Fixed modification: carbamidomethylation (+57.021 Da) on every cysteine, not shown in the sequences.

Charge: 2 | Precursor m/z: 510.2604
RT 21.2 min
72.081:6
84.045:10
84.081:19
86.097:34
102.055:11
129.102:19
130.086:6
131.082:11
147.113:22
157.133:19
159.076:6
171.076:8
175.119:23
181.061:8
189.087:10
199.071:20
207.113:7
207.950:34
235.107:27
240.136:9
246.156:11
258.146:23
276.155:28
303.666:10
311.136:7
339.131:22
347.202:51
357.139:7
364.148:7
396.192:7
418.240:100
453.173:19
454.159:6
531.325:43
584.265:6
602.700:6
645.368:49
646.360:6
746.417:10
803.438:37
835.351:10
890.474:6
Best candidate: ESGTNLATAR (confidence 0.99)
Elemental formula: C40H70N14O17 | Error: +1.9 ppm | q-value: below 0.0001 | Precursor neutral mass: 1018.506 Da | Residues whose order the peaks leave open: none
Assigned peaks: 175.119 -> y1 | 246.156 -> y2 | 347.202 -> y3 | 418.240 -> y4 | 531.325 -> y5 | 645.368 -> y6 | 746.417 -> y7 | 803.438 -> y8 | 890.474 -> y9 | 199.071 -> b2-H2O | 357.139 -> b4-H2O | 584.265 -> b6-H2O | 102.055 -> a1 | 189.087 -> a2 | 131.082 -> internal-GT-CO | 159.076 -> internal-GT | 84.045 -> immonium E-H2O | 86.097 -> immonium L/I

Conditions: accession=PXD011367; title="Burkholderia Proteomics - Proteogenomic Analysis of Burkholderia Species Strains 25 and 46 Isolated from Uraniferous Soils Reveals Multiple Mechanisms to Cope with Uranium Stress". The sample originates from Burkholderia sp. H5.7(2011). Conditions of this sample: strain: SRS-46; genome: SAMN08567954; material: cells; treatment: untreated (no uranium); dose: 0 µM uranium; time: 1 day; medium: 4 M medium with 0.04% yeast extract. Digestion: trypsin. Spectra were acquired on Q Exactive.